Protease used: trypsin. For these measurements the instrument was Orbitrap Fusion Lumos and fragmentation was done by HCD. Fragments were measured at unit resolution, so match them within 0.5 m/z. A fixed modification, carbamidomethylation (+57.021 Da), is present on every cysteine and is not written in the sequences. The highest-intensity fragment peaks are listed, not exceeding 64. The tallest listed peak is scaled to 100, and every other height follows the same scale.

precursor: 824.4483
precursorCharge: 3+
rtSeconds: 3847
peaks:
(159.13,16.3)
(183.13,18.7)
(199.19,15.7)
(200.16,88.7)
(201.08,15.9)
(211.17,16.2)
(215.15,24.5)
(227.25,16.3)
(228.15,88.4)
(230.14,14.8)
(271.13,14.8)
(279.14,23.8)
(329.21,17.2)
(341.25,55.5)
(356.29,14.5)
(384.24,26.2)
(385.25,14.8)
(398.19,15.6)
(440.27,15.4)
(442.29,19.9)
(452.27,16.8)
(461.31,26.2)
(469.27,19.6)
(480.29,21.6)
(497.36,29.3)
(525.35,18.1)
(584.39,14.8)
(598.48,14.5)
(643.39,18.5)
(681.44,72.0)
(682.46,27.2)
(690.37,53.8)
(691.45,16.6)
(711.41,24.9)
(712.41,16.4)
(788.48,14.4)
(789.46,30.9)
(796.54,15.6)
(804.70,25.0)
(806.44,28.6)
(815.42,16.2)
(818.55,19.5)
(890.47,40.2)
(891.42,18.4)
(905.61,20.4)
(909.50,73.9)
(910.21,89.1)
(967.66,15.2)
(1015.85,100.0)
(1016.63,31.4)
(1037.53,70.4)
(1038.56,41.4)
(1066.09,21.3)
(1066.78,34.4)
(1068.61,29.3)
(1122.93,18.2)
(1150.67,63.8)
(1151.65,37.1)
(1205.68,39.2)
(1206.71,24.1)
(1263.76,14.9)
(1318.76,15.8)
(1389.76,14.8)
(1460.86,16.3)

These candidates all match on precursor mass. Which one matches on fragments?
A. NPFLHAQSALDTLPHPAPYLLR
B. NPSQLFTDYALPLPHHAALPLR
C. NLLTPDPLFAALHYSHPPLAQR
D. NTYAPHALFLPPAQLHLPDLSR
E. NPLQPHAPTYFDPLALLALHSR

It is C, NLLTPDPLFAALHYSHPPLAQR.

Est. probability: 0.99
Fragment annotation: a2 (200.16) | b2-NH3 (211.17) | b2 (228.15) | b3 (341.25) | y3-H2O (356.29) | y11^3 (440.27) | b4 (442.29) | y4-H2O (469.27) | y5 (584.39) | y6 (681.44) | y6 iso1 (682.46) | y19^3 (711.41) | y14^2 (804.70) | y8 (905.61) | y16^2 (909.50) | y18^2 (1015.85) | y19^2 (1066.09) | y9 (1068.61) | y20^2 (1122.93) | y10 (1205.68) | y10 iso1 (1206.71) | y11 (1318.76) | y12 (1389.76) | y13 (1460.86)